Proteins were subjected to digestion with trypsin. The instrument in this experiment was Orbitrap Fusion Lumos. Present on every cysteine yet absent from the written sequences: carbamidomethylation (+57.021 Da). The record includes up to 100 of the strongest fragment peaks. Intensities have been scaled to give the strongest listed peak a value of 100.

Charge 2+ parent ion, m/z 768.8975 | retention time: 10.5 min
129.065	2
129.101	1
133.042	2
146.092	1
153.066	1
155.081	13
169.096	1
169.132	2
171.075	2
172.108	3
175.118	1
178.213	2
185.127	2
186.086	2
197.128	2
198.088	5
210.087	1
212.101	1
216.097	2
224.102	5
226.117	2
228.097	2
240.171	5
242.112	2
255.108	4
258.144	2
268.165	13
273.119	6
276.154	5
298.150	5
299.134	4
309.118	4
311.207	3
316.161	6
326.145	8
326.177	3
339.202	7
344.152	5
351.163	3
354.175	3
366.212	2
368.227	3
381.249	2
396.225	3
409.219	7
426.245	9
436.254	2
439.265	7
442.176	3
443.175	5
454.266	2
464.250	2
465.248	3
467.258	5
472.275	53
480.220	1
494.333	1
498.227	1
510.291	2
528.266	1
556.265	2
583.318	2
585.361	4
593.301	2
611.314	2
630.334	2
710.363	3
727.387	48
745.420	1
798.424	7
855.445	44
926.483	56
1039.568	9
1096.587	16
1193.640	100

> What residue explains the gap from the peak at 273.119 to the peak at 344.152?
The gap equals 71.033 and corresponds to alanine (A), which has a residue mass of 71.037.

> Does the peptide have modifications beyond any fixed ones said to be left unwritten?
No, none to report.

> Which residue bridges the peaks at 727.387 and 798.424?
The residue matching the gap of 71.037 is alanine (A), residue mass 71.037.

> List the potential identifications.
GSAGAPGIAGAPGFPGPR 99%

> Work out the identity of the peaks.
internal-AG at 129.065, internal-PG at 155.081, internal-AP at 169.096, y1 at 175.118, internal-IA at 185.127, b3-H2O at 198.088, b3 at 216.097, internal-GAP at 226.117, b4-H2O at 255.108, internal-PGI at 268.165, b4 at 273.119, a5 at 316.161, b5-H2O at 326.145, internal-APGI at 339.202, b5 at 344.152, internal-PGIAG at 396.225, y4-NH3 at 409.219, y4 at 426.245, internal-PGIAGA at 467.258, b7-H2O at 480.220, b7 at 498.227, a8 at 583.318, b8-H2O at 593.301, b8 at 611.314, y6 at 630.334, y7-NH3 at 710.363, y7 at 727.387, y8 at 798.424, y9 at 855.445, y10 at 926.483, y11 at 1039.568, y12 at 1096.587, y13 at 1193.640

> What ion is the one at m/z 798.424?
For m/z 798.424, the assignment is y8: the last 8 residues (APGFPGPR), charge 1+.

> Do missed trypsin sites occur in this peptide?
Count: 0.